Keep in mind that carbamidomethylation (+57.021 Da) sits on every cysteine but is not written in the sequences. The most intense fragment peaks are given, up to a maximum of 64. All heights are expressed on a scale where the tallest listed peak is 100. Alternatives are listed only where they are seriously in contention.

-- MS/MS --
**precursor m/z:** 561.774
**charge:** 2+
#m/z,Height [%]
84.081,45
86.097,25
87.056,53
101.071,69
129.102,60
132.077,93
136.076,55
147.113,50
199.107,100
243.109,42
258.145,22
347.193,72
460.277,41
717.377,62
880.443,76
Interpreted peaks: 147.113: y1; 347.193: y3; 460.277: y4; 717.377: y6; 880.443: y7; 243.109: b2; 129.102: y1-H2O; 258.145: y2-H2O; 87.056: a1; 84.081: imm. K-NH3; 86.097: imm. L/I; 101.071: imm. Q; 136.076: imm. Y
Proposed peptide: NQYEQLAEK
Reliability: firm
Monoisotopic mass: 1121.5353 Da

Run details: The sample comes from Rattus norvegicus. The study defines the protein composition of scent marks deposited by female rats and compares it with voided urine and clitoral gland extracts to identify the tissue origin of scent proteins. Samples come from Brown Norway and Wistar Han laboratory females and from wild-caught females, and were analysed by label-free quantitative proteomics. Sample details: method: nanoLC-MS/MS, data-dependent acquisition, label-free. Protein cleavage by trypsin.